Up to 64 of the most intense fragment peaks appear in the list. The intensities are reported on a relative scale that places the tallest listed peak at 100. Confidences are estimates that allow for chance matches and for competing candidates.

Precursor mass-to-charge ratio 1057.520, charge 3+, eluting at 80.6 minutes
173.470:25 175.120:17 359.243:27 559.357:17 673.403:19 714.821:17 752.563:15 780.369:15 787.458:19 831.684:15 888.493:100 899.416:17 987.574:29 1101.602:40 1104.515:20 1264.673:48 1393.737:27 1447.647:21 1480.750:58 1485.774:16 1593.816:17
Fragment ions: 888.493 [y8], 1480.750 [y13], 1264.673 [y11], 1101.602 [y10], 987.574 [y9], 359.243 [y3], 673.403 [y6], 559.357 [y5], 1593.816 [y14], 175.120 [y1], 899.416 [b9-18]
ID: QTAEESGITNSASSTLLSEYNVTNNSIALR
ID confidence: 90%
Formula: C131H216N38O53 | Calculated mass: 3169.5375 Da | Share of listed intensity explained: 67% | Backbone bonds with an ion: 10 of 29 | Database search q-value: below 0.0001 | Neutral mass: 3169.538 Da

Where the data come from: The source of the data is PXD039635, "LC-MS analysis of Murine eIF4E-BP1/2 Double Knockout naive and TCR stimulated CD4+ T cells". Sample: Mus musculus. Sorted naive CD4+ T cells lysed in RIPA, run into a stacking gel band, reduced, alkylated, trypsin digested; nanoLC (C18, 3 h gradient) on Orbitrap Fusion, HCD. Sample details: material: CD4+ T cells. The proteins underwent trypsin digestion. Run on Orbitrap Fusion.